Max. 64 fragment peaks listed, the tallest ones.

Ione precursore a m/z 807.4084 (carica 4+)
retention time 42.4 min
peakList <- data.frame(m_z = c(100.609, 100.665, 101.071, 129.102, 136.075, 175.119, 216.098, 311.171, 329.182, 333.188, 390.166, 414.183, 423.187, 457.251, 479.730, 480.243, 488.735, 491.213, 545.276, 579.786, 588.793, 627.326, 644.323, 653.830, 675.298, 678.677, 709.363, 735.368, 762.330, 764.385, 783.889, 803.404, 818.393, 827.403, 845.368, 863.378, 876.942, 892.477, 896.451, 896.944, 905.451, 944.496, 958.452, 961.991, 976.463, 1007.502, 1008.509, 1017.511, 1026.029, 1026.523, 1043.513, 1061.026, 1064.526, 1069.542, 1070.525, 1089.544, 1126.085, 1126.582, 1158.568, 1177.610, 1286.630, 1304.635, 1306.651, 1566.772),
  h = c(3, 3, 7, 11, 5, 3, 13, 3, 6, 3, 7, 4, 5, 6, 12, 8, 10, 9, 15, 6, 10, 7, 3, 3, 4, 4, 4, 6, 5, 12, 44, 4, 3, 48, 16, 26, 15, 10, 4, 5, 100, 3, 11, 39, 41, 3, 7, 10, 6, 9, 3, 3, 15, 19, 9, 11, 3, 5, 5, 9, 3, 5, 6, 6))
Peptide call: TPYEPSSTILSQLGVSPYELGDKHFFTGR [moderate]; alternatively PTYEPSSTILSQLGVSPYELGDKHFFTGR [very low]
The peaks leave doubt about the order of one residue pair.
Neutral mass: 3225.604 Da
Assigned peaks (best match):
mz,ion
175.119,y1
333.188,y3
627.326,y5
764.385,y6
892.477,y7
1007.502,y8
1064.526,y9
1177.610,y10
1306.651,y11
653.830,y11^2
735.368,y12^2
1566.772,y13
783.889,y13^2
827.403,y14^2
876.942,y15^2
905.451,y16^2
961.991,y17^2
1026.029,y18^2
1069.542,y19^2
1126.085,y20^2
491.213,b4
675.298,b6
762.330,b7
863.378,b8
976.463,b9
1089.544,b10
1304.635,b12
818.393,y14-H2O^2
896.451,y16-H2O^2
896.944,y16-NH3^2
1017.511,y18-NH3^2
1061.026,y19-NH3^2
845.368,b8-H2O
958.452,b9-H2O
1158.568,b11-H2O
1286.630,b12-H2O
216.098,int(SQ)
311.171,int(LSQ-H2O)
329.182,int(LSQ)
390.166,int(PYE)
101.071,immonium Q
136.075,immonium Y
1026.523,y18^2+i
1126.582,y20^2+i

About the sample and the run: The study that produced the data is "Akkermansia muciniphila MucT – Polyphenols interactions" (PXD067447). The sample is from Akkermansia muciniphila ATCC BAA-835. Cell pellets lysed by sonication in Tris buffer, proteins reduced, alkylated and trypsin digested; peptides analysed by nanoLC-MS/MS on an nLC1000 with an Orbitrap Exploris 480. Proteins were digested with trypsin. MS instrument: Orbitrap Exploris 480 | fragmentation: HCD.